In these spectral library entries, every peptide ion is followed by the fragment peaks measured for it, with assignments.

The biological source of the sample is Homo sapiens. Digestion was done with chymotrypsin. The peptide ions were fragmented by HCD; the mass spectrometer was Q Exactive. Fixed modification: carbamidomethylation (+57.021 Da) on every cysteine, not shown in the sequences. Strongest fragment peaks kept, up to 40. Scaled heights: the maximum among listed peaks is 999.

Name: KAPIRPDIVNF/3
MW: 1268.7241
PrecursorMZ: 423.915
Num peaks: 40
120.081 999 immonium F
129.102 800
133.061 146
155.118 77
166.086 523 y1
182.129 45 b2-H2O
183.113 73 b2-NH3
189.102 47
200.071 53
200.139 172 b2
217.096 66
221.092 42
245.092 88
245.131 44
246.075 93
263.102 107 y2-NH3
280.130 62 y2
290.166 123
316.164 45
346.708 78
374.173 65
381.218 161 b7-NH3++
389.732 877 b7++
432.276 223
437.762 79 b8-NH3++
446.274 668 b8++
481.812 111
495.808 118 b9++
552.829 47 b10++
579.325 339 PIRPD internal
650.361 124
692.408 333 PIRPDI internal
763.452 115
778.457 103 b7
791.477 177
862.513 49
891.541 135 b8
905.521 261
976.557 86
990.609 54 b9
Estimated probability: 99%

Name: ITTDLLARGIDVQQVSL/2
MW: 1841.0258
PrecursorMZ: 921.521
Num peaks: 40
146.092 105
187.108 260 VS internal
187.144 159 a2
200.139 154 VQ-CO internal
215.139 323 b2
219.134 350 y2
228.133 266 VQ internal
240.097 206
257.124 407 QQ internal
339.166 147
343.161 152 DVQ internal
356.192 223 VQQ internal
426.198 123
428.250 112 y4-H2O
431.212 300 b4
446.261 118 y4
471.219 167 DVQQ internal
526.289 124 b5-H2O
544.297 233 b5
556.305 151 y5-H2O
585.330 192 b11++
642.351 105
698.893 184 b13++
754.408 141 b14-NH3++
762.921 346 b14++
812.455 111 b15++
868.461 149
884.517 302 b8
941.539 157 b9
981.548 137
1026.628 196 a10
1054.621 630 b10
1114.628 126 y10
1169.651 999 b11
1182.650 103
1185.652 147 y11
1268.721 832 b12
1298.765 114
1396.779 840 b13
1524.836 318 b14
Estimated probability: 99%

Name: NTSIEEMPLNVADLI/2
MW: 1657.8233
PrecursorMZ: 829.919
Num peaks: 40
132.102 77 y1
186.124 84 NV-CO internal
188.103 138 a2
201.123 319 SI internal
214.118 150 NV internal
216.098 494 b2
229.118 214 DL internal
245.186 396 y2
267.109 100
285.119 330 b3-H2O
286.140 181 VAD internal
300.155 114 ADL internal
325.187 506 PLN internal
396.262 96
398.203 330 b4-H2O
400.182 176 NVAD internal
424.255 299 PLNV internal
456.226 78 MPLN internal
495.296 125
545.259 101 b5
593.292 170
610.319 999 PLNVAD internal
656.292 170 b6-H2O
657.278 104 b6-NH3
674.302 295 b6
706.380 81
723.405 149
741.358 193
769.318 95
770.306 106
787.328 330 b7-H2O
788.316 273 b7-NH3
805.338 351 b7
813.378 81
854.499 236 y8
1015.472 100 b9
1112.506 113 b10-NH3
1129.516 182 b10
1228.585 109 b11
1414.646 78 b13
Estimated probability: 99%